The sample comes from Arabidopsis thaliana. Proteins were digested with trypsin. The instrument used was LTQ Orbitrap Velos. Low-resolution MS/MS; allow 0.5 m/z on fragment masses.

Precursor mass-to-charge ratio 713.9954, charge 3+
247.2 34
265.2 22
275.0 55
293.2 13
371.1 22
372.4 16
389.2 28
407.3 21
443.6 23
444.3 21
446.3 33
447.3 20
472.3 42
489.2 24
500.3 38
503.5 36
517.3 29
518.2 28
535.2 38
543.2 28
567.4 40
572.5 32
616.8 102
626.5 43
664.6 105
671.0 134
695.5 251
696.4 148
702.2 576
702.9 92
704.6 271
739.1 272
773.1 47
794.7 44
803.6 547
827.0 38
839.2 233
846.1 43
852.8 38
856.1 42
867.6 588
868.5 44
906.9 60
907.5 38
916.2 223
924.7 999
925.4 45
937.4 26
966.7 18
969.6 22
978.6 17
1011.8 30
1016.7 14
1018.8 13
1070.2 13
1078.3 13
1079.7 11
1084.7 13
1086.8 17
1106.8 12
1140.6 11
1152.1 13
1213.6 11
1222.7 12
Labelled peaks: 572.5 -> y4 | 1084.7 -> y9 | 739.1 -> y12++ | 803.6 -> y13++ | 839.2 -> y14++ | 867.6 -> y15++ | 924.7 -> y16++ | 616.8 -> y16+++ | 671.0 -> y17+++ | 407.3 -> b3 | 535.2 -> b5 | 389.2 -> b3-H2O | 446.3 -> b4-H2O | 517.3 -> b5-H2O | 265.2 -> a2
Candidates, best first: {"[Acetyl]-SYNGAEYNDVVGKEPNWR": "80%", "another sequence or form": "20%"}